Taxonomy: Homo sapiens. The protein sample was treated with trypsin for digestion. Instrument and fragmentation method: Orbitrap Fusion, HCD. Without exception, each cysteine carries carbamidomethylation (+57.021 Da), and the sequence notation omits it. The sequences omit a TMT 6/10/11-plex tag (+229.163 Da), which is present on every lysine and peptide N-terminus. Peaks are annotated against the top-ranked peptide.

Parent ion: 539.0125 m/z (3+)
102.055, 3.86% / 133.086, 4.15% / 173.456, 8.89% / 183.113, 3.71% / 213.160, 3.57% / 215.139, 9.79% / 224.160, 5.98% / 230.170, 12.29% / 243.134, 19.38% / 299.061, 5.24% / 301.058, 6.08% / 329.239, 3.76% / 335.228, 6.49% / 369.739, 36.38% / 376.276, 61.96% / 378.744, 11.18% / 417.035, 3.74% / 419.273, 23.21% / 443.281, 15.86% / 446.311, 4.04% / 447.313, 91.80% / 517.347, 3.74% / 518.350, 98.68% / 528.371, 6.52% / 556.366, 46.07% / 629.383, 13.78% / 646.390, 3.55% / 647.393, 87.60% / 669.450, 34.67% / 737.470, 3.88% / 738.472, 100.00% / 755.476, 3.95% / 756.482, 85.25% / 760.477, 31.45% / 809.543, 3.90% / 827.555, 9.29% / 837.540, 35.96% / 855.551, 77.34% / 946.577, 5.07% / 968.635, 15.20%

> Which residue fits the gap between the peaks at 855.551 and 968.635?
The spacing comes out at 113.084. That corresponds to leucine or isoleucine (L/I), residue mass 113.084.

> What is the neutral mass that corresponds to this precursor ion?
M = (m/z − 1.00728) × 3 = 1614.016 Da.

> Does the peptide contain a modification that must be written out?
No modification to report.

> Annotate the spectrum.
ion	m/z
y1+	376.276
y2+	447.313
y2++	224.160
y3+	518.350
y4+	647.393
y5+	760.477
y7+	946.577
b1+	329.239
b2+	443.281
b3+	556.366
b4+	669.450
b5+	756.482
b6+	855.551
b7+	968.635
y4-H2O+	629.383
b5-H2O+	738.472
b6-H2O+	837.540
a3+	528.371
a6+	827.555
int. VL	213.160
int. LE-CO	215.139
int. LE	243.134
Imm-E	102.055
tag ion	230.170

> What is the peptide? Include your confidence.
VNLLSVLEAAK
Confidence in the match: 99%

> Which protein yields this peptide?
Peroxiredoxin-like 2A (PRXL2A, Q9BRX8), residues 207 to 217.

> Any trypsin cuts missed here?
Zero.

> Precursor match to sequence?
Compared with the calculated m/z (539.0113), the error amounts to +2.2 ppm.